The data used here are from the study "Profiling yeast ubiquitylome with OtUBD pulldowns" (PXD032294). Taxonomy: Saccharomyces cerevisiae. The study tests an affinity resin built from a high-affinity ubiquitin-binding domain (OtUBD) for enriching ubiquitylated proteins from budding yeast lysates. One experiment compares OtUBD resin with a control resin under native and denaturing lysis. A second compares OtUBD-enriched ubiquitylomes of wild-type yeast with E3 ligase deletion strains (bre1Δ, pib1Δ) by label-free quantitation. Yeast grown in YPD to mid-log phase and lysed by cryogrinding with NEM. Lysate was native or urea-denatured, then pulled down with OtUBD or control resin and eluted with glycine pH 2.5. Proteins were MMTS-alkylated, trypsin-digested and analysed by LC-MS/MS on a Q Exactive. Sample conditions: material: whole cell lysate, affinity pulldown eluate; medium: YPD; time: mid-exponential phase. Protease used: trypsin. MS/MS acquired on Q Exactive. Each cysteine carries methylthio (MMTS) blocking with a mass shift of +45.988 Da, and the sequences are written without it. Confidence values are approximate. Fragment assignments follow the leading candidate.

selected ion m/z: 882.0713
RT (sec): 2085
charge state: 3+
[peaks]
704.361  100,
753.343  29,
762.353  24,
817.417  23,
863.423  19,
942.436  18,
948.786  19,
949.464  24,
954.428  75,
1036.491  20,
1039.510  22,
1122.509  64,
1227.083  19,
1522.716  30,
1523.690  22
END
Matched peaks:
mz,ion
704.361,y7
949.464,y10 +SSA
1036.491,y11 +S
1522.716,y16
753.343,b8
954.428,b10 +SN
1122.509,b12 +PA
Top hit: THSGPTTASNPAPSSTNSSSAPSATNSK
Chance of being right: 60%